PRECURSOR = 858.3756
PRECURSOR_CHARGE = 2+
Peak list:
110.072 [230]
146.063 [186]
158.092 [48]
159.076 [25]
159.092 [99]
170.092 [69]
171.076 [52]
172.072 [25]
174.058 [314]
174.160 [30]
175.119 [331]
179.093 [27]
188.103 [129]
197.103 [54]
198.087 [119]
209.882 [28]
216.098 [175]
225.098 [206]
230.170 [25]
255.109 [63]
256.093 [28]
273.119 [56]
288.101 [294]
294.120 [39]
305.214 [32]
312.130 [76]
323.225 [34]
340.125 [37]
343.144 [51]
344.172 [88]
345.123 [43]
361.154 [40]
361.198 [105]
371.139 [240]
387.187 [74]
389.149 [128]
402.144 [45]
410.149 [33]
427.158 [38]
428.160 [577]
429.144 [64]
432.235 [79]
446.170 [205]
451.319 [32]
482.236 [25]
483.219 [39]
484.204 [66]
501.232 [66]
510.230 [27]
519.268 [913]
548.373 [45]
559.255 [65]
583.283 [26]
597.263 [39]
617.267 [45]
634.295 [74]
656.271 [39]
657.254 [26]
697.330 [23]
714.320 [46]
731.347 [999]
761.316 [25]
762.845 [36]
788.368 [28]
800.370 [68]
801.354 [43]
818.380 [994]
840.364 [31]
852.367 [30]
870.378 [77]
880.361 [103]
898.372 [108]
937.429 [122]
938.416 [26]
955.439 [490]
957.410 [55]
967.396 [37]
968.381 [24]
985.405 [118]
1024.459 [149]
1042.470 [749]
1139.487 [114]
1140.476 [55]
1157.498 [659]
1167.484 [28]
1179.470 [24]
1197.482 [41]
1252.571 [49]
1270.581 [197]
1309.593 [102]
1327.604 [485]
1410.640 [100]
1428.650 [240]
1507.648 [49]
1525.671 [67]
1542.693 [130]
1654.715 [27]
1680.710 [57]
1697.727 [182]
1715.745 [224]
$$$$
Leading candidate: (+42.01)-MNTGLDSHSPDSAWR - very high
Calculated mass: 1714.7369 Da; Explained intensity: 90%; Protein match: Sorbin and SH3 domain-containing protein 2 isoform X5 (SORBS2, A0A9F5IRK7); Protein positions: 1-15; Species: Python bivittatus; Neutral mass: 1714.737 Da; Order taken from the database: none
Assigned peaks: 175.119 is y(1), 361.198 is y(2), 432.235 is y(3), 519.268 is y(4), 634.295 is y(5), 731.347 is y(6), 818.380 is y(7), 955.439 is y(8), 1042.470 is y(9), 1157.498 is y(10), 1270.581 is y(11), 1327.604 is y(12), 1428.650 is y(13), 1542.693 is y(14), 174.058 is b(1), 288.101 is b(2), 389.149 is b(3), 446.170 is b(4), 559.255 is b(5), 761.316 is b(7), 898.372 is b(8), 985.405 is b(9), 1197.482 is b(11), 158.092 is y(1)-NH3, 344.172 is y(2)-NH3, 617.267 is y(5)-NH3, 714.320 is y(6)-NH3, 800.370 is y(7)-H2O, 801.354 is y(7)-NH3, 937.429 is y(8)-H2O, 938.416 is y(8)-NH3, 1024.459 is y(9)-H2O, 1139.487 is y(10)-H2O, 1140.476 is y(10)-NH3, 1252.571 is y(11)-H2O, 1309.593 is y(12)-H2O, 1410.640 is y(13)-H2O, 1525.671 is y(14)-NH3, 762.845 is y(14)-H2O++, 371.139 is b(3)-H2O, 428.160 is b(4)-H2O, 429.144 is b(4)-NH3, 656.271 is b(6)-H2O, 657.254 is b(6)-NH3, 880.361 is b(8)-H2O, 967.396 is b(9)-H2O, 968.381 is b(9)-NH3, 484.204 is b(9)-H2O++, 1179.470 is b(11)-H2O, 146.063 is a(1), 361.154 is a(3), 870.378 is a(8), 957.410 is a(9), 1715.745 is prec, 159.076 is int(TG), 188.103 is int(NT-CO), 197.103 is int(SH-CO), 198.087 is int(NT-H2O), 216.098 is int(NT), 225.098 is int(SH), 255.109 is int(NTG-H2O), 273.119 is int(NTG), 294.120 is int(SHS-H2O), 312.130 is int(SHS), 340.125 is int(DSH), 387.187 is int(TGLD), 427.158 is int(DSHS), 110.072 is immonium H, 159.092 is immonium W

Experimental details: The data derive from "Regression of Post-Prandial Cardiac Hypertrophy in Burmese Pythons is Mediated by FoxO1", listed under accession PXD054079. Taxonomy: Python bivittatus. The sample: material: heart ventricle tissue; mixed: pooled feeding timepoints (TMT multiplex). Proteolysis: trypsin. Acquired on Q Exactive HF-X. The software merged each recognised isotope cluster into one peak at charge 1.